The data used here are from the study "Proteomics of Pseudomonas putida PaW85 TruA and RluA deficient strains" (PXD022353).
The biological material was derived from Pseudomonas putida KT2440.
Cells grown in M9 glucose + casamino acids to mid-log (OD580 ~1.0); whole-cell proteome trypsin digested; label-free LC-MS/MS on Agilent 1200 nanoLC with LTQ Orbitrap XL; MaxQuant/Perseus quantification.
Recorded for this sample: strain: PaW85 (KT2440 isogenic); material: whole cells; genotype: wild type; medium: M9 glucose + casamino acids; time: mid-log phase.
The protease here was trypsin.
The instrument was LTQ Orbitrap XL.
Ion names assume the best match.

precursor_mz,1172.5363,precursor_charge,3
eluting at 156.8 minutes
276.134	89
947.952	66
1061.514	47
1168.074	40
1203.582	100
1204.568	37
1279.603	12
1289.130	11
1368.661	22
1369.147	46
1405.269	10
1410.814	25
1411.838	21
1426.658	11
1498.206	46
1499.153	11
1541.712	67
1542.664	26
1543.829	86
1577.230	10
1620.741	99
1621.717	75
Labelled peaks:
  1203.582 y26²⁺
  1620.741 y35²⁺
  276.134 b2
  1621.717 b16
  1541.712 y33²⁺
  947.952 y21²⁺
  1061.514 y23²⁺
  1498.206 y32²⁺
  1168.074 y25²⁺
  1204.568 y13-H2O
  1368.661 y29²⁺
  1279.603 y14
  1577.230 y34²⁺
Assignment: FQSASGSDC(cam)GIANVNIGTSGAEIGGAFGGEKETGGGR (prob. 90%)
PTMs: carbamidomethylation on C9; Theoretical neutral mass: 3514.6019 Da; Precursor mass error: -4.2 ppm; Bond coverage: 10 of 36; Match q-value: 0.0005; From protein: aldehyde dehydrogenase (NAD(+)) (amaB, Q88CC3); Location: 427-463; Species: Pseudomonas putida; Stretches of unproven order: F1-Q2, G6-D8, C9-I11, N13-V14, N15-I16, G17-I23, G24-R37